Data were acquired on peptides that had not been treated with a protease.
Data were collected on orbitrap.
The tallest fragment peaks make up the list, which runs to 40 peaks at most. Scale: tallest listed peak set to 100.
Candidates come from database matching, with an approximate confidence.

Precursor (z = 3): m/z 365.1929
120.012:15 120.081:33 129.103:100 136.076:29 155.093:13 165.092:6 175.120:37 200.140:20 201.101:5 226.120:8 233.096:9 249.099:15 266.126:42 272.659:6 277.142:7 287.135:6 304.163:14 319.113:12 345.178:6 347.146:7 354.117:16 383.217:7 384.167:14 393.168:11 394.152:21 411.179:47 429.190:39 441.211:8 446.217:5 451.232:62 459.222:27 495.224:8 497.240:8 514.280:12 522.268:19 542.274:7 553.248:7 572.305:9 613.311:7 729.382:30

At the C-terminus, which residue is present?
Arginine, written R.

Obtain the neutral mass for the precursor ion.
Evaluating 3 × (m/z − 1.00728) gives 1092.557 Da.

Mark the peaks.
y1 +R 175.120; y2 +E 304.163; y3 +F 451.232; y3²⁺ 226.120; y4 +A 522.268; b3 +DTK 345.178; b4 +N 459.222; b5 +I 572.305; y2-NH3 287.135; b4-H2O 441.211; F immonium 120.081

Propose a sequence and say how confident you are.
DTKNIAFER
Match probability: 99%

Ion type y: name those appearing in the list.
y1, y2, y3 and y4.

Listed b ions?
b3, b4 and b5.